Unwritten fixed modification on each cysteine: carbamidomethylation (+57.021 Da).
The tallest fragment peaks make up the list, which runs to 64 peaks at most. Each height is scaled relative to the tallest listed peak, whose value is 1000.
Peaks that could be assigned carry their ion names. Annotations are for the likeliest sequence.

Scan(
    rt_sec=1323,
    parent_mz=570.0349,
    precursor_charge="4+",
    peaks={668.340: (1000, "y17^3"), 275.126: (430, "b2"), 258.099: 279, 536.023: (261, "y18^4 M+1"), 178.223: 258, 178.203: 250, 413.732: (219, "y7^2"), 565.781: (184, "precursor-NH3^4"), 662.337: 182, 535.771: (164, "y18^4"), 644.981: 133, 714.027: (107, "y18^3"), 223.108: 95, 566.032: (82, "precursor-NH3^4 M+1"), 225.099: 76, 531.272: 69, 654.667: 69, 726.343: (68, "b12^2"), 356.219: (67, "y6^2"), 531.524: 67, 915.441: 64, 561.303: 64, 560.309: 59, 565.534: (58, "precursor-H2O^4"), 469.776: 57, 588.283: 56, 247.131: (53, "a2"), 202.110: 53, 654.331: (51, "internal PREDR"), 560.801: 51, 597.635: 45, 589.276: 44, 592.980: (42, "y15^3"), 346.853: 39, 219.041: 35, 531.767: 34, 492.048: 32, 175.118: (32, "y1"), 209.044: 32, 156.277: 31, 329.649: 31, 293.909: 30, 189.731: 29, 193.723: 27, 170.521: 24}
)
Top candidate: HHPEHMSGRPREDRVPPSR 90%
Mods: none
Formula: C94H149N37O28S
Error: +0.5 ppm
Explained intensity: 55%
Bond coverage: 6 of 18
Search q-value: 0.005
Protein match: Fibronectin (FN1, G7N8U7)
Neutral mass: 2276.110 Da

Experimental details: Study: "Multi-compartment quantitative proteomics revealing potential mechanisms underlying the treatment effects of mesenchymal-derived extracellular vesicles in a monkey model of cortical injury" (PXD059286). Species: Macaca mulatta. Sample details: material: depleted plasma; health: cortical injury of primary motor cortex; time: 14 days after injury (before second infusion). The proteins were cleaved with trypsin. Peptides were fragmented with HCD and the spectra were recorded on Orbitrap Fusion Lumos.